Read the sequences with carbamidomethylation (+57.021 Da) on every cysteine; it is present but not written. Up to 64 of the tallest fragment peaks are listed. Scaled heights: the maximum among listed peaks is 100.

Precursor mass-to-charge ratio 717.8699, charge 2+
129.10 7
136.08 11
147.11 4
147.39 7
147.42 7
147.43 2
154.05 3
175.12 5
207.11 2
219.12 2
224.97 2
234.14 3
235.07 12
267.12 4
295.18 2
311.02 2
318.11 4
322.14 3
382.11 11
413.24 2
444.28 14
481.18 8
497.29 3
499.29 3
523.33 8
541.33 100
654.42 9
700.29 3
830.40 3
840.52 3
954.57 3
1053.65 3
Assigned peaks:
ion	m/z
y1 +K	147.11
y2 +S	234.14
y4 +PL	444.28
y5 +P	541.33
y6 +I	654.42
y8 +SV	840.52
y9 +N	954.57
y10 +V	1053.65
b2 +SM(+15.99)	235.07
b3 +M(+15.99)	382.11
b4 +V	481.18
y1-H2O	129.10
y5-H2O	523.33
b3-CH4SO	318.11
First choice: SM(+15.99)M(+15.99)VNSVIPPLSK
Confidence: 0.99
PTMs: oxidation on M2 and oxidation on M3
Chemical formula: C61H107N15O20S2
Calculated mass: 1433.7258 Da
Error: -0.4 ppm
Intensity explained: 74%
Protein match: Nucleoporin Nup43 (LOC113496447, A0A7E5VT44)
Protein's organism: Trichoplusia ni
Observed mass: 1433.725 Da
Order not fixed by the main ion series: S1-M2, S6-V7, P10-L11

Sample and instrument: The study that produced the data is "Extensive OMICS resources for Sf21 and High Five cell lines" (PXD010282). Species listed for the study: Spodoptera frugiperda and Trichoplusia ni. Sample conditions: strain: High Five; material: cells; extract: tryptic peptides, high pH reversed-phase prefractionated; method: MaxQuant Andromeda peak list, HCD FTMS. Enzyme: trypsin. Charge deconvolution was applied to those fragments whose charge was readable.